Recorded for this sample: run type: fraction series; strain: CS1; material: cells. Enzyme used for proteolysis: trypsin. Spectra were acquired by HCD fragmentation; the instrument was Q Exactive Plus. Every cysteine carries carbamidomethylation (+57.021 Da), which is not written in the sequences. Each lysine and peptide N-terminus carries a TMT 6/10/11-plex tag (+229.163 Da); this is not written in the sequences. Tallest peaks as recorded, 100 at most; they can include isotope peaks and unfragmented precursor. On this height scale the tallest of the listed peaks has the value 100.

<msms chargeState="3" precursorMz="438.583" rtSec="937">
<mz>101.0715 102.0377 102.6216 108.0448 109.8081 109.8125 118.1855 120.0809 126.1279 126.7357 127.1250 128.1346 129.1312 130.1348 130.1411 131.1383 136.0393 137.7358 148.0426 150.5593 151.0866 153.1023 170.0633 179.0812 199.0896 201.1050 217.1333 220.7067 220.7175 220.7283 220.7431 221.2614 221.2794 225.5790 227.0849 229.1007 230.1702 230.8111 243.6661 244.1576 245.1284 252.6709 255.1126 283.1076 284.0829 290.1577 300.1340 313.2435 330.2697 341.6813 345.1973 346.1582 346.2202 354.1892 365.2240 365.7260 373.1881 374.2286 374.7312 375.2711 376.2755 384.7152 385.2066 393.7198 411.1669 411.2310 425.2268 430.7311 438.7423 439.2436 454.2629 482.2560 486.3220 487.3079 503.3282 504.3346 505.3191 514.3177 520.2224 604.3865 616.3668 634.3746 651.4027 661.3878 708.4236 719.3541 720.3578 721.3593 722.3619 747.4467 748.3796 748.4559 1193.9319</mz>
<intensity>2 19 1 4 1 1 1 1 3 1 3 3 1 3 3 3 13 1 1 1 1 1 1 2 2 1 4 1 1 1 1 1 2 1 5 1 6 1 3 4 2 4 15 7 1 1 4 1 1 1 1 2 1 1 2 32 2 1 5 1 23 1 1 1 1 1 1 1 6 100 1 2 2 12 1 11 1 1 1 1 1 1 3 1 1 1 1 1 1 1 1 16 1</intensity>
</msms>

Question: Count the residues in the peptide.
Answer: It has 7 residues.

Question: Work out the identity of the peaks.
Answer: 376.28: y1 +K; 505.32: y2 +E; 604.39: y3 +V; 345.20: b1 +D; 482.26: b2 +H; 290.16: b3++ +P; 487.31: y2-H2O; 244.16: y2-H2O++; 454.26: a2; 230.17: whole tag; 126.13: tag reporter; 127.13: tag reporter; 128.13: tag reporter; 129.13: tag reporter; 130.13: tag reporter; 130.14: tag reporter; 131.14: tag reporter

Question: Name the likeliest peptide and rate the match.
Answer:
1) DHPMVEK	98%

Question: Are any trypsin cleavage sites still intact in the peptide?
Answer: Zero missed sites.

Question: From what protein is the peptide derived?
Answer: YgeY family selenium metabolism-linked hydrolase (E8L03_05120, A0ABX6NE59), residues 327 to 333; it is shared, with other genes numbering 1.

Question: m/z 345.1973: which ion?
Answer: The annotation at m/z 345.1973 is b1, which stands for the first residue (D), charge 1+.

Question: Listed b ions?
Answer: b1, b2 and b3.